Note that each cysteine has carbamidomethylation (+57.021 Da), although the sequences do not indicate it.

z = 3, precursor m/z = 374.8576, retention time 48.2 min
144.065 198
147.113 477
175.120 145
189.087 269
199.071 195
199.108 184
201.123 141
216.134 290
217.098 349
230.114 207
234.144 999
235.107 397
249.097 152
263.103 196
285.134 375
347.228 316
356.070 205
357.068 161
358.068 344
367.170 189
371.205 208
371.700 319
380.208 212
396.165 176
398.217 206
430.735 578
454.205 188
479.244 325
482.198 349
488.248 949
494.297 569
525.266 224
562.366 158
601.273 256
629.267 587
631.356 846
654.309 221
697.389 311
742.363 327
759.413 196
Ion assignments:
147.113: y1
234.144: y2
347.228: y3
494.297: y4
631.356: y5
759.413: y6
380.208: y6(2+)
430.735: y7(2+)
488.248: y8(2+)
263.103: b2
629.267: b5
216.134: y2-18
371.205: y6-18(2+)
371.700: y6-17(2+)
479.244: y8-18(2+)
235.107: a2
601.273: a5
201.123: int. IS
230.114: int. TQ
285.134: int. HF
367.170: int. TQH
398.217: int. HFI
482.198: int. DTQH
Top hit: FDTQHFISK - secure, 99%
PTMs: none | Elemental formula: C52H75N13O15 | Calculated monoisotopic mass: 1121.5506 Da | Protein match: HEAT repeat-containing protein 1 (HEATR1, Q9H583)

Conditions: Organism(s): Homo sapiens. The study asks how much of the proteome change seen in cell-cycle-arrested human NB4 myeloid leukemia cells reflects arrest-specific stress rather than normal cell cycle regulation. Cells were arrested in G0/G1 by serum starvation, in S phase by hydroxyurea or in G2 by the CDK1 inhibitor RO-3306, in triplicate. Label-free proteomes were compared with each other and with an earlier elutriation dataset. The data were collected using HCD fragmentation.